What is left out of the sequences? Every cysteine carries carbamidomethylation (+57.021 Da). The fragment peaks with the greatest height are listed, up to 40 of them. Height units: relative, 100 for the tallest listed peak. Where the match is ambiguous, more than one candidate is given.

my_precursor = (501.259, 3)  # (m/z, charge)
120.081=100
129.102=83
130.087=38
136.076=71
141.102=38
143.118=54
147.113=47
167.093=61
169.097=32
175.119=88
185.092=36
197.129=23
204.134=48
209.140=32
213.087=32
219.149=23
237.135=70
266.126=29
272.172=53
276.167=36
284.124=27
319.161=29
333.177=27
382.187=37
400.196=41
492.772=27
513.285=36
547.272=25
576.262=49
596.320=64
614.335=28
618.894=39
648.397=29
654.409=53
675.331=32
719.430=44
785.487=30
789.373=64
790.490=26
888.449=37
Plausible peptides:
- HVYITVNVNEGEK: 0.99
Calculated mass: 1500.7573 Da
Cleavages seen: 9 of 12
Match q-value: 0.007
Measured neutral mass: 1500.755 Da
Order not shown by the fragments: H1-V2, N9-E10, G11-E12
Annotated peaks:
129.102 → y_1-18
130.087 → y_1-17
136.076 → Imm-Y
147.113 → y_1
167.093 → y_3^2+
209.140 → a_2
237.135 → b_2
333.177 → y_3
382.187 → b_3-18
400.196 → b_3
513.285 → b_4
576.262 → y_5
596.320 → b_5-18
614.335 → b_5
675.331 → y_6
789.373 → y_7
888.449 → y_8

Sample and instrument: Digestion was done with trypsin. The instrument in this experiment was Q Exactive Plus; ions were fragmented by HCD.